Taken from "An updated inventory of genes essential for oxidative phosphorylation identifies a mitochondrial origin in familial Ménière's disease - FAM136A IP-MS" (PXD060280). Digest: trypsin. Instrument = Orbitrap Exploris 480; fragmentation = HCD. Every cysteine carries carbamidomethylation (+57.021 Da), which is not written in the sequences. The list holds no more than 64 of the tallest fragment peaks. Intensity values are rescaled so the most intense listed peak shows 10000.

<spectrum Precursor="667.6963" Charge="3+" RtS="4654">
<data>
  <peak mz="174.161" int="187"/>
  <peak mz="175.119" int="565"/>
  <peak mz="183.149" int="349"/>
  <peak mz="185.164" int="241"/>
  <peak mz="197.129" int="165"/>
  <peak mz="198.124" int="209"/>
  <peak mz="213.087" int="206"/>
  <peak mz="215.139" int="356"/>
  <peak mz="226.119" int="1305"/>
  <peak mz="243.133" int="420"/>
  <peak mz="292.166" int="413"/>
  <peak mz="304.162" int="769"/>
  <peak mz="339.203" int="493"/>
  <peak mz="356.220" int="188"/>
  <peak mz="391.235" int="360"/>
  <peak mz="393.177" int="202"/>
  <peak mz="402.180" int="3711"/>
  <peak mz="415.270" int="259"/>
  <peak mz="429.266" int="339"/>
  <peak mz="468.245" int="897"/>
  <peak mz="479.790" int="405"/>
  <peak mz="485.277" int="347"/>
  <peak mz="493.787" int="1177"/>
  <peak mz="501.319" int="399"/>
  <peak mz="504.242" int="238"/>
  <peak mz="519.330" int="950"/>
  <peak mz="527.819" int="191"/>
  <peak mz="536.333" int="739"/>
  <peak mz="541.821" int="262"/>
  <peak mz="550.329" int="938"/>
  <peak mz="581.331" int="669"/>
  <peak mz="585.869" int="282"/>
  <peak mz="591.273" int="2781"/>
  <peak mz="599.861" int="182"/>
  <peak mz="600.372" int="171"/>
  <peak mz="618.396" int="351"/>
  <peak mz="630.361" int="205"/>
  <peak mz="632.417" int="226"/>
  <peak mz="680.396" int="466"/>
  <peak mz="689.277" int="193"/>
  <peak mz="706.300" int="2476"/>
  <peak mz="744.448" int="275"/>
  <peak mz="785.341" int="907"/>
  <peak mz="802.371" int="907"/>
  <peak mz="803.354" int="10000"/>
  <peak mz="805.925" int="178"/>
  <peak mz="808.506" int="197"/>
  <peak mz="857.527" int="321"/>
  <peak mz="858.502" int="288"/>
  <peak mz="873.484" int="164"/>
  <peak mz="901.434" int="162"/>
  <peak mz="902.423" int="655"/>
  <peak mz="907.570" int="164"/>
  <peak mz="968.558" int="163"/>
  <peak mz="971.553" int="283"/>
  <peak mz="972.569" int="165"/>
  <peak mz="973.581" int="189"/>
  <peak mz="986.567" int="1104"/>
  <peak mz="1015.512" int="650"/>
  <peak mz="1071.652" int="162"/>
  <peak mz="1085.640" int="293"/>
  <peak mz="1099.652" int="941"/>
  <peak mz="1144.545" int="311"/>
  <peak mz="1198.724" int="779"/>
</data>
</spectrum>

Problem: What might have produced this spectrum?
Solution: KYKVPQLEIVPN[Deamidated]SAEER, probability 0.98

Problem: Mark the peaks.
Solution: 175.119 y1 | 197.129 internal-VP | 198.124 internal-PQ-CO | 213.087 internal-PN[Deamidated] | 215.139 internal-LE-CO | 226.119 internal-PQ | 243.133 internal-LE | 292.166 b2 | 304.162 y2 | 339.203 internal-PQL | 356.220 internal-LEI | 391.235 internal-YKV | 393.177 y7-H2O++ | 402.180 y7++ | 429.266 b7++ | 468.245 internal-PQLE | 485.277 b8-NH3++ | 493.787 b8++ | 501.319 b4-H2O | 504.242 y4 | 519.330 b4 | 541.821 b9-NH3++ | 550.329 b9++ | 581.331 internal-PQLEI | 591.273 y5 | 599.861 b10++ | 680.396 internal-PQLEIV | 689.277 y6-NH3 | 706.300 y6 | 744.448 b6 | 785.341 y7-H2O | 803.354 y7 | 857.527 b7 | 902.423 y8 | 968.558 b8-H2O | 986.567 b8 | 1015.512 y9 | 1071.652 a9 | 1099.652 b9 | 1144.545 y10 | 1198.724 b10

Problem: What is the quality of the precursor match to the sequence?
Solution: The calculated m/z equals 667.6932; accordingly, the error equals +4.6 ppm.

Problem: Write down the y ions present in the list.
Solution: y1, y2, y4, y5, y6, y7, y8, y9 and y10.

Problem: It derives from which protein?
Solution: Alpha-S1-casein (CSN1S1, P02662, Bos taurus), residues 118 to 134.